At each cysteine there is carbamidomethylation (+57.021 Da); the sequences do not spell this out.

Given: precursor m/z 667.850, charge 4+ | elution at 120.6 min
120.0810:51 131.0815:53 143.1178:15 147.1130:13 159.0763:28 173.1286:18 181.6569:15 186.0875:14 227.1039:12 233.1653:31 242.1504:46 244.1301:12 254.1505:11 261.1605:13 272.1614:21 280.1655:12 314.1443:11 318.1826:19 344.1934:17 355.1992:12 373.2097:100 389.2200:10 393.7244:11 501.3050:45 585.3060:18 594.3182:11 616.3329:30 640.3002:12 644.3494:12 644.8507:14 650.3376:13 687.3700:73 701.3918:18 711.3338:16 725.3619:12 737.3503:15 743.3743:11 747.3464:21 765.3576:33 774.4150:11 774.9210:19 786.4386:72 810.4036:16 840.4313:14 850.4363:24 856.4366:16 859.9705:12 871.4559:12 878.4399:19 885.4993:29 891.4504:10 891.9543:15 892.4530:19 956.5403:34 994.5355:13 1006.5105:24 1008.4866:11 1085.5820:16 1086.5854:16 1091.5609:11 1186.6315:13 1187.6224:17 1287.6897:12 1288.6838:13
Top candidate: no reliable match
Precursor neutral mass: 2667.371 Da

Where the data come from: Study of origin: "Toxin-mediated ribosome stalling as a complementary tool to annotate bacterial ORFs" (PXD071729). organism=Mycobacterium tuberculosis H37Rv. The peptides result from digestion with trypsin. The data come from Orbitrap Eclipse.